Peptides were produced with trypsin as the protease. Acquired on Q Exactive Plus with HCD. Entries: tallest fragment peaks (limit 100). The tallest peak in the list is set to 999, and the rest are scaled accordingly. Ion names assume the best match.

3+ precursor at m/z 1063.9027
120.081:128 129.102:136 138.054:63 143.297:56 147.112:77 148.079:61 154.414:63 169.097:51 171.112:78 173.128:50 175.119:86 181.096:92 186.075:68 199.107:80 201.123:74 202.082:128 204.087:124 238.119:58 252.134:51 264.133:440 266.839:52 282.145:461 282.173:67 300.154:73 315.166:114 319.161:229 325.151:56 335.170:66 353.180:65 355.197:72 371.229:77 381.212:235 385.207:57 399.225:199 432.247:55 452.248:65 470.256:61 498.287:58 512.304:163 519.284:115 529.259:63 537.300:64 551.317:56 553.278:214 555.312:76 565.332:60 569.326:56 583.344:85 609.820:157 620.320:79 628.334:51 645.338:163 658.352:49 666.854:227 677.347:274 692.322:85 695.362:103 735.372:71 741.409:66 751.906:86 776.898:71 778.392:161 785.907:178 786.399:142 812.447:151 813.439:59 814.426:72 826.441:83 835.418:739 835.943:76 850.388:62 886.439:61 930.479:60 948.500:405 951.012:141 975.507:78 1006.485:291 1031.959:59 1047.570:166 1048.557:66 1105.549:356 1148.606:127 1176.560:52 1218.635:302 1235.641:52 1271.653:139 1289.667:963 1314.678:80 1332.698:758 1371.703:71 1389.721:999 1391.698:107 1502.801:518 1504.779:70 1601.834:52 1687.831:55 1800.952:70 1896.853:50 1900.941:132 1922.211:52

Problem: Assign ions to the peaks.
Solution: {"y15": 1389.721, "b12": 1289.667, "y14": 1332.698, "y9": 835.418, "y16": 1502.801, "int. PTT-H2O": 282.145, "y10": 948.500, "b10": 1105.549, "b11": 1218.635, "b9": 1006.485, "y7": 677.347, "y3": 319.161, "y14²⁺": 666.854, "b10²⁺": 553.278, "int. PTTV": 399.225, "b15-H2O²⁺": 785.907, "y11": 1047.570, "int. PTTVI": 512.304, "b12²⁺": 645.338, "y8": 778.392, "b11²⁺": 609.820, "b15-NH3²⁺": 786.399, "y20²⁺": 951.012, "b12-H2O": 1271.653, "y1-H2O": 129.102, "b2": 202.082, "y12": 1148.606, "y5": 519.284, "b3": 315.166, "y15²⁺": 695.362, "int. PT-H2O": 181.096, "y16²⁺": 751.906, "int. PT": 199.107, "y14-H2O": 1314.678, "y6": 620.320, "int. IG": 171.112, "y1": 147.112, "int. TVIG": 371.229, "b16-NH3²⁺": 835.943, "int. PSTVLG": 555.312, "int. TV": 201.123, "int. PTT": 300.154, "int. IGPS": 355.197, "y15-H2O": 1371.703, "b6": 735.372, "b17": 1800.952, "b7": 850.388, "y10-H2O": 930.479, "int. PSTVL": 498.287, "int. PSTV": 385.207, "int. PTTVIG": 569.326, "y4": 432.247, "y13": 1235.641, "int. AP": 169.097, "int. TV-CO": 173.128}

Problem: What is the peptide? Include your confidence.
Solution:
#1 SNIYKEDGVVLAPTTVIGPSTVLGTGTSIGDK - confident

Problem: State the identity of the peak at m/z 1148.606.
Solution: The peak at m/z 1148.606 is assigned to y12, which represents the last 12 residues (TVLGTGTSIGDK), charge 1+.

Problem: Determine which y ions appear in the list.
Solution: y1, y3, y4, y5, y6, y7, y8, y9, y10, y11, y12, y13, y14, y15, y16 and y20.